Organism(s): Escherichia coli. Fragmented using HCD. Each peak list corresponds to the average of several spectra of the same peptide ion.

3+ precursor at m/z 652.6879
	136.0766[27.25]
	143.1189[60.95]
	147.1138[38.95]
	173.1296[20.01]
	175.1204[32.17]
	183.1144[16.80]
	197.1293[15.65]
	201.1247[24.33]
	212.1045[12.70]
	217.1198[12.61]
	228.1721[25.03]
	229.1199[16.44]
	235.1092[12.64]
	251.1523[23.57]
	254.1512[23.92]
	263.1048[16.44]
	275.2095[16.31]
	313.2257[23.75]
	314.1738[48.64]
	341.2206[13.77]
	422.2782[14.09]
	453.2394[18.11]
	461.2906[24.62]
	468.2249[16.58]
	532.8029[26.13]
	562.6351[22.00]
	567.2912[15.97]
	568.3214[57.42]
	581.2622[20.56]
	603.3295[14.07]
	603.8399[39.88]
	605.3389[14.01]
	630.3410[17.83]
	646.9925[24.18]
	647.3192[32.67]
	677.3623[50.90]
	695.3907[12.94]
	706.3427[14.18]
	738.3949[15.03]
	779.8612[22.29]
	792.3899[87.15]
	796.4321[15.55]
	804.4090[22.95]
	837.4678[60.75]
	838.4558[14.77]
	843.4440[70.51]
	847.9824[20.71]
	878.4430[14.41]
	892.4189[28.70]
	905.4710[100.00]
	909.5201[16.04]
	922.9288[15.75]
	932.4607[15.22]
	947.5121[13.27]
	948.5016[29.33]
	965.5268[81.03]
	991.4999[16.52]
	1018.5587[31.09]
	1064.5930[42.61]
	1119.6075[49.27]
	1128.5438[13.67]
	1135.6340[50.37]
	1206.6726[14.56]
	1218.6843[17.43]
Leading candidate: AFFERVAAVQTQWFKK, 0.99
Elemental formula: C94H138N24O22
Monoisotopic mass: 1955.0418 Da
Intensity explained: 32%
Marked peaks: 147.1138: y1+; 275.2095: y2+; 341.2206: VAAV internal; 422.2782: y3+; 532.8029: y8++; 568.3214: y9++; 603.8399: y10++; 804.4090: b7-NH3+; 837.4678: y6+; 947.5121: y7-H2O+; 948.5016: y7-NH3+; 965.5268: y7+; 1064.5930: y8+; 1119.6075: b10+; 1135.6340: y9+; 1206.6726: y10+